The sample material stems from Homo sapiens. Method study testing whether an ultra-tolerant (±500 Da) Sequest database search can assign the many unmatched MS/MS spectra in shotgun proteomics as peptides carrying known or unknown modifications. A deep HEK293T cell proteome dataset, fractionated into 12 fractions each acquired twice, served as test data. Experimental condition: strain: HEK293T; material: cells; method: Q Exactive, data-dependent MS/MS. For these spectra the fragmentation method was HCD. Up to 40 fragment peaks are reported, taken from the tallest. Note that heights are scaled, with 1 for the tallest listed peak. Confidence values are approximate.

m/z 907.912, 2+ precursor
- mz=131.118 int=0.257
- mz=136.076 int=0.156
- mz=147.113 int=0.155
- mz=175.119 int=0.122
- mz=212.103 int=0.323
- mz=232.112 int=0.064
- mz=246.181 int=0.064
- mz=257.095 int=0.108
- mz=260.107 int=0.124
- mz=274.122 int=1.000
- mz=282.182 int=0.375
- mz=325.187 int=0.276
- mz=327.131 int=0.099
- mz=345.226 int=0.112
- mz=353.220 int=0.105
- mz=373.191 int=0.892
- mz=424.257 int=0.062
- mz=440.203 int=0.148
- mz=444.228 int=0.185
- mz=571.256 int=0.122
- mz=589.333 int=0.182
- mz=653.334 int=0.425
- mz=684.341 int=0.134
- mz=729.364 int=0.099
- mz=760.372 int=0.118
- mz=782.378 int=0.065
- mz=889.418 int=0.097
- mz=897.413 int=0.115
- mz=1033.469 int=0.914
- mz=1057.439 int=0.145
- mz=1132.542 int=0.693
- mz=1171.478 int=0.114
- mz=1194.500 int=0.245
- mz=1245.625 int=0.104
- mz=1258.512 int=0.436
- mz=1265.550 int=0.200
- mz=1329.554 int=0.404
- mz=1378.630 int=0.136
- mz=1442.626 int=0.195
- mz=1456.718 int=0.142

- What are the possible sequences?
  LC(cam)VLASNC(cam)DEPM(ox)YVK (prob. 99%)

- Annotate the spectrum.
  136.076 -> imm. Y, 147.113 -> y1, 232.112 -> internal C(cam)V-CO, 246.181 -> y2, 260.107 -> internal C(cam)V, 274.122 -> b2, 373.191 -> b3, 440.203 -> y7-H2O²⁺, 444.228 -> internal C(cam)VLA, 589.333 -> y5-CH4SO, 653.334 -> y5, 782.378 -> y6, 897.413 -> y7, 1057.439 -> y8, 1171.478 -> y9, 1258.512 -> y10, 1265.550 -> y11-CH4SO, 1329.554 -> y11, 1378.630 -> y12-CH4SO, 1442.626 -> y12

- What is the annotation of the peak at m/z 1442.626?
  The peak at m/z 1442.626 belongs to y12, i.e. the last 12 residues (LASNCDEPMYVK), charge 1+.

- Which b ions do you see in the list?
  b2 and b3.

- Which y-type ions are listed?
  y1, y2, y5, y6, y7, y8, y9, y10, y11 and y12.